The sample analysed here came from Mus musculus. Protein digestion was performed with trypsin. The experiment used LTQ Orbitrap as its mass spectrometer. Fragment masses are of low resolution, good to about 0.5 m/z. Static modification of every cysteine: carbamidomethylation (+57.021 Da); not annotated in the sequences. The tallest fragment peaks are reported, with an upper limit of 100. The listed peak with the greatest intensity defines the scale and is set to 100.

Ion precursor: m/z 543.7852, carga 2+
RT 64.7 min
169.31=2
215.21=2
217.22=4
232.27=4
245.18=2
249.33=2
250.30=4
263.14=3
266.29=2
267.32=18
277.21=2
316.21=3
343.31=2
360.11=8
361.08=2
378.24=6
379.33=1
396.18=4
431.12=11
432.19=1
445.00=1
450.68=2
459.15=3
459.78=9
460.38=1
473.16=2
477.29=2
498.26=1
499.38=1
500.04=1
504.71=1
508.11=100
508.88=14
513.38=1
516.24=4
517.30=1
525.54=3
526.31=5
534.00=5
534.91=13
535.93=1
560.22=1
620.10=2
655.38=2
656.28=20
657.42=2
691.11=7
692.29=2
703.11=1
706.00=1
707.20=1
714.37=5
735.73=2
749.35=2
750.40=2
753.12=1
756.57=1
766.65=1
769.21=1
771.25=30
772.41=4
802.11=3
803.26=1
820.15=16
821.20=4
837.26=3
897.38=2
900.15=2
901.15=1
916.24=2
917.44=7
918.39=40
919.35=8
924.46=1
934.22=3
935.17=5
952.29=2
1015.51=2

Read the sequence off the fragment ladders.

For precursor m/z 543.7852 and charge 2+: neutral mass 1085.556 Da.

Take water plus a proton (19.018) as the start and read the y series from the C-terminus:
y2 267.32: +248.30 = a gap that may be F + T, or M(+15.99) + T (this step gives no order)
y3 396.18: +128.86 = E
y5 656.28: +260.10 = a gap that may be E + M, or F + L/I, or L/I + M(+15.99), or P + Y (this step gives no order)
y6 771.25: +114.97 = D
y7 918.39: +147.14 = F
y8 1015.51: +97.12 = P
Remainder from the last y ion to MH+: 71.05 = A

We read the b series from the N-terminus, starting from a proton (1.007):
b(n) 316.21: +315.20 = a gap that may be E + W (this step gives no order)
b(n) 431.12: +114.91 = D
b(n) 691.11: +259.99 = a gap that may be E + M, or F + L/I, or L/I + M(+15.99), or P + Y (this step gives no order)
b(n) 820.15: +129.04 = E
b(n) 934.22: +114.07 = N
Last b -> MH+ - H2O (whole peptide): 134.33 = a gap, left open

Result: APFD<gap 259.99>EN<gap 134.33>, incomplete where a mass is shown.

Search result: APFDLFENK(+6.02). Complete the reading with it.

The gap of 259.99 is LF, calculated 260.152.
The gap of 134.33 is K(+6.02), calculated 134.115.
Whole peptide: calculated 1085.549 Da, measured 1085.556.

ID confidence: 99%
Fragment ions:
* 267.32 = y2
* 316.21 = b3
* 396.18 = y3
* 431.12 = b4
* 432.19 = b4 M+1
* 459.78 = y7^2
* 508.11 = y8^2
* 516.24 = a5
* 534.91 = p-H2O^2
* 656.28 = y5
* 657.42 = y5 M+1
* 691.11 = b6
* 692.29 = b6 M+1
* 771.25 = y6
* 772.41 = y6 M+1
* 820.15 = b7
* 821.20 = b7 M+1
* 917.44 = b8-NH3
* 918.39 = y7
* 919.35 = y7 M+1
* 934.22 = b8
* 1015.51 = y8